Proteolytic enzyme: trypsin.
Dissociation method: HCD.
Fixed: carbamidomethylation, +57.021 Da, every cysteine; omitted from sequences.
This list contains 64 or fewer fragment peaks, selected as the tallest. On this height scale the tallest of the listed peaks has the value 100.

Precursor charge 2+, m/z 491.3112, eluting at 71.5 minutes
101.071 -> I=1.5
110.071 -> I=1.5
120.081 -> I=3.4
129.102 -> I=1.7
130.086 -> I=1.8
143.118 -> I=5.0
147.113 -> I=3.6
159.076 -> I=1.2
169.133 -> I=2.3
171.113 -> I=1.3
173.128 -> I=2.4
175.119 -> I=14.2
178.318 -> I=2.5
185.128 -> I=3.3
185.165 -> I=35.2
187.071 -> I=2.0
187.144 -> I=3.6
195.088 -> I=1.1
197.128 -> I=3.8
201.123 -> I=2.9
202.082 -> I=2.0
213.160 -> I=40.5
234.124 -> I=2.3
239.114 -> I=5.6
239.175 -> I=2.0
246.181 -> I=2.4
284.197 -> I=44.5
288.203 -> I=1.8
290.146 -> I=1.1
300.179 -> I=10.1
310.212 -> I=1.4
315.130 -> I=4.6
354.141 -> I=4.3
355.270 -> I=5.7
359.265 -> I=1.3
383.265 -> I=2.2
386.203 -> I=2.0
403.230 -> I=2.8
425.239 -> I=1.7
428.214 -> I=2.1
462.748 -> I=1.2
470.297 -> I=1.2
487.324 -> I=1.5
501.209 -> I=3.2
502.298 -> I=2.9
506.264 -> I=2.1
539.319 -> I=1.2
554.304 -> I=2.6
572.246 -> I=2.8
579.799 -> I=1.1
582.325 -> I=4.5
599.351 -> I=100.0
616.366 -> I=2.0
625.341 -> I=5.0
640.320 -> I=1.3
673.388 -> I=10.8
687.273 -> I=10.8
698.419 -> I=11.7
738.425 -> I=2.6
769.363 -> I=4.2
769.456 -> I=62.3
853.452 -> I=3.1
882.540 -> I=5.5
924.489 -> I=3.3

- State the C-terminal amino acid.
  Arginine, i.e. R.

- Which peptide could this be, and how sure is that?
  VLAVPVIDR
Conf.: probable, 90%

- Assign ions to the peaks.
  143.118: internal AV-CO | 169.133: internal VP-CO | 171.113: internal AV | 175.119: y1 | 185.128: internal LA | 185.165: a2 | 197.128: internal VP | 213.160: b2 | 284.197: b3 | 290.146: y2 | 300.179: y5(2+) | 310.212: internal PVI | 355.270: a4 | 383.265: b4 | 386.203: y3-NH3 | 403.230: y3 | 425.239: internal PVID | 502.298: y4 | 582.325: y5-NH3 | 599.351: y5 | 698.419: y6 | 769.456: y7 | 882.540: y8